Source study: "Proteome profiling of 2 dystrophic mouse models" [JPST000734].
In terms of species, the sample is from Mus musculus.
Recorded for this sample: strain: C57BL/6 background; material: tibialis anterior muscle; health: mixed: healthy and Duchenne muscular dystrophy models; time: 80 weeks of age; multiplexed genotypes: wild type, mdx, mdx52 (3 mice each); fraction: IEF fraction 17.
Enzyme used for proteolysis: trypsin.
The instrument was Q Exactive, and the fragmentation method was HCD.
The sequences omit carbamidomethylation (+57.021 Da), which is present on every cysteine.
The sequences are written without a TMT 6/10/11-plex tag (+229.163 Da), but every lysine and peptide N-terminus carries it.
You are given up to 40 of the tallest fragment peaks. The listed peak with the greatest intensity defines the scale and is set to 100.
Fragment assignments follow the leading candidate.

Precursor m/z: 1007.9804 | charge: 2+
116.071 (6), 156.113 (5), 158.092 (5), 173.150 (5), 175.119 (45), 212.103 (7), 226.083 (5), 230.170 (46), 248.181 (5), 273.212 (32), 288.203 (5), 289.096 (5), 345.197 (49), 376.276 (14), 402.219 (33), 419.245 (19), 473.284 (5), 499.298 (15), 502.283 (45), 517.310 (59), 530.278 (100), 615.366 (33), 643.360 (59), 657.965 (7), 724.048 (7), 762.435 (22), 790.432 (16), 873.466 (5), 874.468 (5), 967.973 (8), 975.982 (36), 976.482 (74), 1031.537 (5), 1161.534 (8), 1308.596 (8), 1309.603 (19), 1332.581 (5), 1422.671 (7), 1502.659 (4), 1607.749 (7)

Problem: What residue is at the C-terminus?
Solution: Arginine (R).

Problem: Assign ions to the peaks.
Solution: 175.119: y1 +R, 288.203: y2 +I, 517.310: y4 +QT, 345.197: b1 +D, 402.219: b2 +G, 530.278: b3 +Q, 643.360: b4 +I, 790.432: b5 +F, 158.092: y1-NH3, 499.298: y4-H2O, 1161.534: y10-CH4SO, 1308.596: y11-CH4SO, 873.466: b6-CH4SO, 1031.537: b8-CH4SO, 502.283: a3, 615.366: a4, 762.435: a5, 975.982: p-CH4SO++, 289.096: int(CQ), 230.170: tag ion, 874.468: b6-CH4SO iso1, 976.482: p-CH4SO++ iso1

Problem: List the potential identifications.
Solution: DGQIFM(+15.99)SACQDQTIR 99%

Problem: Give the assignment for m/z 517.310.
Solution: m/z 517.310 is assigned as y4, that is, the last 4 residues (QTIR), charge 1+.